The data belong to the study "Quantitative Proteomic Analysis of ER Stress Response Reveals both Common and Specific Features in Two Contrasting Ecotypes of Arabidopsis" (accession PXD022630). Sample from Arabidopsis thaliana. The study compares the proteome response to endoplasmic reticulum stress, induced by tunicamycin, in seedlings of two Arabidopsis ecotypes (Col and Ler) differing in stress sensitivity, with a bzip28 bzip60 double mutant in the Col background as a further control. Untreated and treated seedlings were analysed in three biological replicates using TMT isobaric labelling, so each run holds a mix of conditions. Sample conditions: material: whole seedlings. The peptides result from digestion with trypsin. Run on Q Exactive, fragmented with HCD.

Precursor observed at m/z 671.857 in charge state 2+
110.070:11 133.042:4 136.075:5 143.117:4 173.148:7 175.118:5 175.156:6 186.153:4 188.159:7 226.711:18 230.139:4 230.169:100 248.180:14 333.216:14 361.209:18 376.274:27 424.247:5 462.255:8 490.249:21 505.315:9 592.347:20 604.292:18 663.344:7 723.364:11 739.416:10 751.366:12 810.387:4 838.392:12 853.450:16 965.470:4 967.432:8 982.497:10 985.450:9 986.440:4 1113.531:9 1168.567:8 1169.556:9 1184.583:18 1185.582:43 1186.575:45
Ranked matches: {"(tmt)-MENFSEK(tmt)": "99%"}
PTMs: a TMT 6/10/11-plex tag on the N-terminus and a TMT 6/10/11-plex tag on K7
Intensity explained: 58%
Bond coverage: 6 of 6
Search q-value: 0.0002
Residues whose order the peaks leave open: none
Ions assigned: intact tag 230.169 | a1 333.216 | b1 361.209 | y1 376.274 | a2 462.255 | b2 490.249 | y2 505.315 | y3 592.347 | b3 604.292 | prec-NH3++ 663.344 | a4 723.364 | y4 739.416 | b4 751.366 | a5 810.387 | b5 838.392 | y5 853.450 | y6-NH3 965.470 | b6 967.432 | y6 982.497